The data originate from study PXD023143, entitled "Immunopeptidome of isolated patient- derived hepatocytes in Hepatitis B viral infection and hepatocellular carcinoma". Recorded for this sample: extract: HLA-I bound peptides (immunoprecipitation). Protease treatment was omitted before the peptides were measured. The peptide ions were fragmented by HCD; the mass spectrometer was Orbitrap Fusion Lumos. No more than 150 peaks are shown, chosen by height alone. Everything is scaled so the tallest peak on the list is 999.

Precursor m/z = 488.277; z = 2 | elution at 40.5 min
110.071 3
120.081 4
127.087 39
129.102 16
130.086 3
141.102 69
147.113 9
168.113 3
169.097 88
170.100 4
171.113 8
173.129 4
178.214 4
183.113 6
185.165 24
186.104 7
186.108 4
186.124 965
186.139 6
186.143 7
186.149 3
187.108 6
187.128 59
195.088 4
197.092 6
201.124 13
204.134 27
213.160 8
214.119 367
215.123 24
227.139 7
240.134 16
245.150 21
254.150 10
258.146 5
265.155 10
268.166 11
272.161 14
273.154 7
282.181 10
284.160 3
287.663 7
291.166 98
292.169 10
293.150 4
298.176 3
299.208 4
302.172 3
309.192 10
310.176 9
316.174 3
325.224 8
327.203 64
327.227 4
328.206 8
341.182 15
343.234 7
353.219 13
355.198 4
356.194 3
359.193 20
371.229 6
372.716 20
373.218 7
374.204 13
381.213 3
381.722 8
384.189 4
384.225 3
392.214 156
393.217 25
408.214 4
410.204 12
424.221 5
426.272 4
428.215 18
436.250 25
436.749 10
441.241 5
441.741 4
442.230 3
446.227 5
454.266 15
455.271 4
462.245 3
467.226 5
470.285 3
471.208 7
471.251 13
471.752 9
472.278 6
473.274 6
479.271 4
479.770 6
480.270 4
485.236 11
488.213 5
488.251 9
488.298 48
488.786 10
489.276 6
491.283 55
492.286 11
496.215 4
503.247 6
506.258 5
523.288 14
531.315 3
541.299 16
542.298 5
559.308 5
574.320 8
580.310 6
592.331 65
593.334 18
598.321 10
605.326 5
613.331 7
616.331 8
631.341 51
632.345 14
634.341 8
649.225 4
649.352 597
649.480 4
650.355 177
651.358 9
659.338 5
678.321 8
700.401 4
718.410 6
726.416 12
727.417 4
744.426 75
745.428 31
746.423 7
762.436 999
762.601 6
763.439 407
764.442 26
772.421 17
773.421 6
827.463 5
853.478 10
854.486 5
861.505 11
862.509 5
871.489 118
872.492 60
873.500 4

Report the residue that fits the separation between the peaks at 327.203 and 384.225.
Taking the difference yields 57.022, in agreement with glycine (G), residue mass 57.021.

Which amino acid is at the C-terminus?
K (lysine).

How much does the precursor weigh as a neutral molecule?
974.539 Da; that is (m/z − 1.00728) times 2.

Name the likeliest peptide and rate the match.
NVIGTVTSGK (prob. 99%)

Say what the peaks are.
y_1-H2O: 129.102
y_1-NH3: 130.086
y_1: 147.113
internal-IG: 171.113
internal-TV-CO: 173.129
internal-TV-H2O: 183.113
internal-VI-CO: 185.165
a_2: 186.124
b_2-NH3: 197.092
internal-TV: 201.124
y_2: 204.134
internal-VI: 213.160
b_2: 214.119
b_2 13C: 215.123
internal-GTV-H2O: 240.134
internal-IGT-H2O: 254.150
internal-GTV: 258.146
internal-IGT: 272.161
y_3-H2O: 273.154
internal-TVT-H2O: 284.160
y_6-H2O++: 287.663
y_3: 291.166
y_3 13C: 292.169
a_3: 299.208
internal-TVT: 302.172
b_3-H2O: 309.192
b_3-NH3: 310.176
y_7-H2O++: 316.174
b_3: 327.203
b_3 13C: 328.206
internal-GTVT: 359.193
internal-VIGT: 371.229
y_8-H2O++: 372.716
y_8-H2O++ 13C: 373.218
y_4-H2O: 374.204
y_8++: 381.722
b_4: 384.225
y_4: 392.214
y_4 13C: 393.217
y_5-H2O: 473.274
precursor-H2O++: 479.271
y_5: 491.283
y_5 13C: 492.286
y_6-H2O: 574.320
y_6: 592.331
y_6 13C: 593.334
y_7-H2O: 631.341
y_7-H2O 13C: 632.345
y_7: 649.352
y_7 13C: 650.355
y_7 13C2: 651.358
y_8-H2O: 744.426
y_8-H2O 13C: 745.428
y_8: 762.436
y_8 13C: 763.439
y_8 13C2: 764.442
b_8: 772.421
b_8 13C: 773.421
y_9: 861.505
y_9 13C: 862.509

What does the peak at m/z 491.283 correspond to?
Ion y_5 is the peak at m/z 491.283: the last 5 residues (VTSGK), charge 1+.

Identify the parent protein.
Antithrombin-III (SERPINC1, P01008), residues 4 to 13.